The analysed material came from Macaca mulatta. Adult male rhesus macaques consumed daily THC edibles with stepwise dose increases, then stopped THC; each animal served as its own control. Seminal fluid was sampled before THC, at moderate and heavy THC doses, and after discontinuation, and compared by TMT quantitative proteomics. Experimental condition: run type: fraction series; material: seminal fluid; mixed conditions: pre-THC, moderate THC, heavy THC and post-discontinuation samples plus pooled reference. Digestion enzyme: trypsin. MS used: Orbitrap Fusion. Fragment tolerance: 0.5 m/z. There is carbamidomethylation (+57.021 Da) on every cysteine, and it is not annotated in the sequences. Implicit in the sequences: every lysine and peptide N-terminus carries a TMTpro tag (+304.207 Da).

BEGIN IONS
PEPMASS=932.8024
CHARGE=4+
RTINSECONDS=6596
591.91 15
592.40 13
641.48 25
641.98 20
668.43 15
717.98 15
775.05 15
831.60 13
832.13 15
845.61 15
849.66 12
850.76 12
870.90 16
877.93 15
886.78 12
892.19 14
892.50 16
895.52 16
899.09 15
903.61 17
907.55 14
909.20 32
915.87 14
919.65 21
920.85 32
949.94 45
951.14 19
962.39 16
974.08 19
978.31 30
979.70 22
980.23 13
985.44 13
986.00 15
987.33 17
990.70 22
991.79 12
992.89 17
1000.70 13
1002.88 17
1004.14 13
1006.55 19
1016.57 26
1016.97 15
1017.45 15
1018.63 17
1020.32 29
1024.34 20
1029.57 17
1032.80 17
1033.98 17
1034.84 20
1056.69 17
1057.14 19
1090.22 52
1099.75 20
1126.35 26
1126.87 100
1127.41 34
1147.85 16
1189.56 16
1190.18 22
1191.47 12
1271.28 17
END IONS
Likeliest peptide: KTAALQNVNISGSFELQLYTGKK selected as M+1 (less likely); else KTAALQNVNISGSFELQ[+0.9840]LYTGKK (less likely)
The 1 Da shift has two readings: isotope or deamidation.
Neutral mass: 3727.180 Da (M+1 peak)
Fragment ions for the first candidate:
1090.22 y14^2
903.61 b12^2
668.43 b7^2
775.05 b9^2
717.98 b8^2
831.60 b10^2